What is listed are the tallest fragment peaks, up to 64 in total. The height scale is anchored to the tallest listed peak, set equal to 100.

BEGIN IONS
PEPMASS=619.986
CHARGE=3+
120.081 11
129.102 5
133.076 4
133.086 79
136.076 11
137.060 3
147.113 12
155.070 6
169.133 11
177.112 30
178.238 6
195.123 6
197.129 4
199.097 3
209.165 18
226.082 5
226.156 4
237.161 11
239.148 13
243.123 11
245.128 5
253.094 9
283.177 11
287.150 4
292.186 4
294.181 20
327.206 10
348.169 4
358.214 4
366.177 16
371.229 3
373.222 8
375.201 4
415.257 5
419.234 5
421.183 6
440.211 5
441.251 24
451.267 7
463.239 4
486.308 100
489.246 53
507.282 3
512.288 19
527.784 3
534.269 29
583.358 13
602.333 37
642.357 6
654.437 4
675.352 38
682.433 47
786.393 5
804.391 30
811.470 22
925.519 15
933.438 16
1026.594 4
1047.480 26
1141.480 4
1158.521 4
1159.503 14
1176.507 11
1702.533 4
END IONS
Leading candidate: KPFIPVENEEYAFFK (very high)
PTMs: none; Elemental formula: C91H128N18O24; Calculated mass: 1856.9349 Da; Bonds covered: 13 of 14; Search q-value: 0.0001; From protein: Prostaglandin E synthase 2 (LOC113494009, A0A7E5VI91); Measured neutral mass: 1856.936 Da; Stretches of unproven order: K1-P2
Fragment assignments:
y1: 147.113
y2: 294.181
y3: 441.251
y4: 512.288
y5: 675.352
y6: 804.391
y7: 933.438
y8: 1047.480
y9: 1176.507
b2: 226.156
b3: 373.222
b4: 486.308
b5: 583.358
b5++: 292.186
b6: 682.433
b7: 811.470
b8: 925.519
b9++: 527.784
y1-H2O: 129.102
y6-H2O: 786.393
y9-H2O: 1158.521
y9-NH3: 1159.503
b5-H2O++: 283.177
a6: 654.437
PV-CO internal: 169.133
PV internal: 197.129
PF internal: 245.128
PFI internal: 358.214
F immonium: 120.081
Y immonium: 136.076

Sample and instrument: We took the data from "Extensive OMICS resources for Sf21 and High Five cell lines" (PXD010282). Species in the dataset: Spodoptera frugiperda and Trichoplusia ni. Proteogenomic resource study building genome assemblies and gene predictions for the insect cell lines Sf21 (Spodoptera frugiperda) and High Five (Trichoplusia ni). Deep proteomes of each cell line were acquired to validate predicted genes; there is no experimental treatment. Sample conditions: strain: High Five; material: cells; extract: tryptic peptides, high pH reversed-phase prefractionated; method: MaxQuant Andromeda peak list, HCD FTMS. Protein cleavage by trypsin. Processing: isotope clusters collapsed and converted to charge 1; other peaks left as measured.